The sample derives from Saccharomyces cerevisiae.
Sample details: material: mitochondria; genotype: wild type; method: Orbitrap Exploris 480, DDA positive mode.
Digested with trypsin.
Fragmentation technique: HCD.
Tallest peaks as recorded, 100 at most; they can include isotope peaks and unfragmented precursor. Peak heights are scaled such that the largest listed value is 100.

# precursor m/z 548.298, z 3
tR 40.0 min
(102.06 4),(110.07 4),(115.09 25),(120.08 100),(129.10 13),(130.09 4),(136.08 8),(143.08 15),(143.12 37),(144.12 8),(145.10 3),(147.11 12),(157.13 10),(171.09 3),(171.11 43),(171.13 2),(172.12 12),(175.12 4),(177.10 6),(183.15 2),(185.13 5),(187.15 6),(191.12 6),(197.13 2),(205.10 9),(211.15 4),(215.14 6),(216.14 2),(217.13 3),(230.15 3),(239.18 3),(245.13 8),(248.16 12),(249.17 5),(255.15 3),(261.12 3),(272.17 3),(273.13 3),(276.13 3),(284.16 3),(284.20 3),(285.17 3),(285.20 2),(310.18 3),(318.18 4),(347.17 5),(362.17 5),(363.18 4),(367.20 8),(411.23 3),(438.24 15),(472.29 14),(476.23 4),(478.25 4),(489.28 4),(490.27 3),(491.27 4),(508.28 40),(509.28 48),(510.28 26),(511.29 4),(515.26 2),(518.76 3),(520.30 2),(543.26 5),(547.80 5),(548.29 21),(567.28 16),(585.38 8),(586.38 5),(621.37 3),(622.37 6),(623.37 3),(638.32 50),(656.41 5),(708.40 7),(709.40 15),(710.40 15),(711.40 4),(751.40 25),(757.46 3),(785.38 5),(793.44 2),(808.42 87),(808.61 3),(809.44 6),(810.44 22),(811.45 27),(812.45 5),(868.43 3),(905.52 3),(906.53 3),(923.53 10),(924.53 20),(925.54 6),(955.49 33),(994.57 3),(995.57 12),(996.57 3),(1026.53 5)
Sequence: QREELETTALSLPR (0.90)
Mods: none | Explained intensity: 6% | Bond coverage: 8 of 13 | Protein: COX3 mRNA-specific translational activator PET494 (PET494, P07390) | Protein positions: 116-129 | Species: Saccharomyces cerevisiae | Neutral mass: 1641.872 Da
Matched peaks: 175.12 = y1, 272.17 = y2, 472.29 = y4, 585.38 = y5, 656.41 = y6, 757.46 = y7, 543.26 = b4, 785.38 = b6, 255.15 = y2-NH3, 868.43 = b7-H2O, 515.26 = a4, 102.06 = imm E, 586.38 = y5 iso1
Looks chimeric with: VALTSIPYTK (2+, m/z 546.82): 147.11 = y1, 171.11 = b2, 248.16 = y2, 284.20 = b3, 411.23 = y3, 508.28 = y4, 621.37 = y5, 809.44 = y7